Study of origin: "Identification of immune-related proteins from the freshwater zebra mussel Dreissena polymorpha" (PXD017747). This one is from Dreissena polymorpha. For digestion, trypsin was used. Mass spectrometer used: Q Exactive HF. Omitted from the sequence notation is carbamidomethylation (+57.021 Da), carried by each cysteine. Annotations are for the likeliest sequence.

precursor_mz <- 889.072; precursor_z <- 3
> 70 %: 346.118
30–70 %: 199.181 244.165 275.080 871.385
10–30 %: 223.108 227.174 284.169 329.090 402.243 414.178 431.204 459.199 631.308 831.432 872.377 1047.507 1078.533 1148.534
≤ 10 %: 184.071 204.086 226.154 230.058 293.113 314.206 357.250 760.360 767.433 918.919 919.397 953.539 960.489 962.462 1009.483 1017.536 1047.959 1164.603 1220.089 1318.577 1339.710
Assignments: 284.17 y2 +HK, 962.46 y7, 1148.53 y9 +AD, 631.31 y10^2+ +L, 918.92 y15^2+, 275.08 b2 +CN, 346.12 b3 +A, 459.20 b4 +I, 329.09 b3-17, 431.20 a4
Call: CNAIIAWMDSNQLADKEEYEHK
Probability correct: 0.90
PTMs: only the fixed ones; Monoisotopic mass: 2664.1948 Da; Intensity explained: 37%; Bond coverage: 8 of 21; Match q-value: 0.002; From protein: Heat shock protein 70 (DPMN_076442, A0A9D3YMD1); Neutral mass: 2664.194 Da